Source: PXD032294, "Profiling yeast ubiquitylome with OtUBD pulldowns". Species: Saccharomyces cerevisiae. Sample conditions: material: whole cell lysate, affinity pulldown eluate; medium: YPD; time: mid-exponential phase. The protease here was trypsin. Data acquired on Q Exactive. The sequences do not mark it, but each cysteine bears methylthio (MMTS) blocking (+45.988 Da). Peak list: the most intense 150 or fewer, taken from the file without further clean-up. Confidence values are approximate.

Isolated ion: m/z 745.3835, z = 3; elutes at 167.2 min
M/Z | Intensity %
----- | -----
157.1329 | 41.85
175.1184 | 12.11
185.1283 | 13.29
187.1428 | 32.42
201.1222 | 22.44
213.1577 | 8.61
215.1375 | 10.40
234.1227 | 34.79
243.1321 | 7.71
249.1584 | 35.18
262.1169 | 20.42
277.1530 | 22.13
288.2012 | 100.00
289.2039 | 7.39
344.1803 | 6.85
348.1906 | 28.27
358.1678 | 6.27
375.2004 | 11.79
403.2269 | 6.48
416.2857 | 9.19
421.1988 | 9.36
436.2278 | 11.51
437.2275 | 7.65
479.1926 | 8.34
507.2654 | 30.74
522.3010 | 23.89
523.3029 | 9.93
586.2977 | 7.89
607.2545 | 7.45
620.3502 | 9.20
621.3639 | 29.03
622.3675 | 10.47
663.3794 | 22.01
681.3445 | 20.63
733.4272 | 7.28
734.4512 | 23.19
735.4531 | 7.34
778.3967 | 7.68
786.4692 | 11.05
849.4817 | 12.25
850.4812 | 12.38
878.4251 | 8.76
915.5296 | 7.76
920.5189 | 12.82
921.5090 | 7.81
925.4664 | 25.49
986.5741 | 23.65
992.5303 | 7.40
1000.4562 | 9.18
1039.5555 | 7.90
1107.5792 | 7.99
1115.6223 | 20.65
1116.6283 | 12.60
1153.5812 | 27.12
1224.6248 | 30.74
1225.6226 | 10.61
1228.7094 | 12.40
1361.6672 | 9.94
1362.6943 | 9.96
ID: ALYLEPWHADIFDFIDIR, firm
Mods: none
Monoisotopic mass: 2233.1208 Da
Precursor mass error: +3.5 ppm
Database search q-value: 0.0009
Protein: Ribonucleoside-diphosphate reductase large chain 1 (RNR1, P21524)
Protein positions: 298-315
Organism: Saccharomyces cerevisiae
Observed mass: 2233.129 Da
Termini: one end was not made by the enzyme
Ions assigned: 288.2012 = y(2); 157.1329 = a(2); 1224.6248 = y(10); 348.1906 = b(3); 1153.5812 = y(9); 925.4664 = y(7); 663.3794 = y(5); 681.3445 = y(11)++; 185.1283 = b(2); 175.1184 = y(1); 1225.6226 = y(10) isotope; 1361.6672 = y(11); 421.1988 = internal PWH; 878.4251 = y(14)-H2O++; 778.3967 = y(6); 607.2545 = internal PWHAD; 289.2039 = y(2) isotope; 403.2269 = y(3)